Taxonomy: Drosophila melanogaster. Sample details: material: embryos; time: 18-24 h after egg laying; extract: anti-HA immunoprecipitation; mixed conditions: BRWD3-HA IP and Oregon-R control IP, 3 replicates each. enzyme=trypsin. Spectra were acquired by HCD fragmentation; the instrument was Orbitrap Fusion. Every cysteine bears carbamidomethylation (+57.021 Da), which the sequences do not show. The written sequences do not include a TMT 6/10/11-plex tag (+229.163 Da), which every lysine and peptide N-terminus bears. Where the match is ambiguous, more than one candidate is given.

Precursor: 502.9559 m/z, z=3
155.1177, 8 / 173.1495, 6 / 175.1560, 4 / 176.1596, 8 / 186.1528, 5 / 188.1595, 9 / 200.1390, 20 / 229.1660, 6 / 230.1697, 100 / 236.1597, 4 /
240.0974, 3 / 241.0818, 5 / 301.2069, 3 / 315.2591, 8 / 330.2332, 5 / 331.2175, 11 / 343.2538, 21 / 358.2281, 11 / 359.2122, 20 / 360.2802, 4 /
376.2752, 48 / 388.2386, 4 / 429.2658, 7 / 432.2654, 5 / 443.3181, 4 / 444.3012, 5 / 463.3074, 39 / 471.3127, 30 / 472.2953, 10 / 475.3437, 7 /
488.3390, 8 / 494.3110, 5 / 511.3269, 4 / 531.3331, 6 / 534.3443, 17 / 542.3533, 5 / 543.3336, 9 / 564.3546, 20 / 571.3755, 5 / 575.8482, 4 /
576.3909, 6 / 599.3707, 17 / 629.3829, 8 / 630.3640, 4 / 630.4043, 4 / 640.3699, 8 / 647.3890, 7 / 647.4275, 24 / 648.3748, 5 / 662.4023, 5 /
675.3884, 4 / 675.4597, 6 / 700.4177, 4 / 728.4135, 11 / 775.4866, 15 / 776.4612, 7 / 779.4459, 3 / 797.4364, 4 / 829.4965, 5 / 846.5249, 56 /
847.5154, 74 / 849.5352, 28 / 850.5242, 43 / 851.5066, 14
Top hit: LQQESQTSK
Match confidence: very high, 99%
Theoretical neutral mass: 1505.8455 Da
Bond coverage: 7 of 8
Order not shown by the fragments: S5-Q6
Fragment ions: 230.1697 [whole tag], 315.2591 [a1], 343.2538 [b1], 376.2752 [y1], 443.3181 [a2], 463.3074 [y2], 471.3127 [b2], 564.3546 [y3], 571.3755 [a3], 599.3707 [b3], 675.3884 [y4-NH3], 700.4177 [a4], 728.4135 [b4], 779.4459 [y5], 797.4364 [b5-H2O]